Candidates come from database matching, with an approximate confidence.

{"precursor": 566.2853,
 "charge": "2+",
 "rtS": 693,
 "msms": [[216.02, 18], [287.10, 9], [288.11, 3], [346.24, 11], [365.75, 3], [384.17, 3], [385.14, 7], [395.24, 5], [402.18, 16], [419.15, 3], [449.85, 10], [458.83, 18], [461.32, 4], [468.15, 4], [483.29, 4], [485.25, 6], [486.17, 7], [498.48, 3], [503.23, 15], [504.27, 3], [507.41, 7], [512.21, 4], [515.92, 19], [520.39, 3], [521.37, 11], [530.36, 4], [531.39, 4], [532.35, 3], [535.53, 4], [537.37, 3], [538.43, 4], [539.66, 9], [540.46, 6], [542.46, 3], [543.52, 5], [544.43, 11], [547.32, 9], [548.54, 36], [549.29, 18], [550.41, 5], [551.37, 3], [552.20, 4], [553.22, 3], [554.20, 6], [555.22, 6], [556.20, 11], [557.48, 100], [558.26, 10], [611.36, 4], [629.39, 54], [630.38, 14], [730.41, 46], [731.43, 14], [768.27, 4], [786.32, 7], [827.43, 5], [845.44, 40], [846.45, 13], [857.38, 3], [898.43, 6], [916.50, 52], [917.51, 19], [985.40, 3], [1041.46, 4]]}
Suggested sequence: TNADTPADAKK (prob. 0.99)
Share of listed intensity explained: 71%
Bond coverage: 9 of 10
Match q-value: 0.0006
Fragment ions: y3 +AKK at 346.24, y4 +D at 461.32, y6 +PA at 629.39, y7 +T at 730.41, y7²⁺ at 365.75, y8 +D at 845.44, y9 +A at 916.50, y9²⁺ at 458.83, y10²⁺ +N at 515.92, b2 +TN at 216.02, b3 +A at 287.10, b4 +D at 402.18, b5 +T at 503.23, b8 +PAD at 786.32, b9 +A at 857.38, b10 +K at 985.40, y6-H2O at 611.36, y8-H2O at 827.43, y9-H2O at 898.43, y9-H2O²⁺ at 449.85, b4-H2O at 384.17, b4-NH3 at 385.14, b5-H2O at 485.25, b5-NH3 at 486.17, b8-H2O at 768.27, parent-H2O²⁺ at 557.48, b5 13C at 504.27, y6 13C at 630.38, y7 13C at 731.43, y8 13C at 846.45, y9 13C at 917.51

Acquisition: Cell pellets sonicated, proteins separated by SDS-PAGE with in-gel digestion, or S-Trap plus basic pH reversed-phase fractionation for pairwise pellets; supernatants enriched with StrataClean beads then gel. C18 nanoLC, CID data-dependent MS/MS on LTQ Orbitrap, Velos Pro or Elite. Sample details: medium: YCFA medium. Digestion was done with trypsin. Fragmentation by CID. Low-resolution MS/MS; allow 0.5 m/z on fragment masses.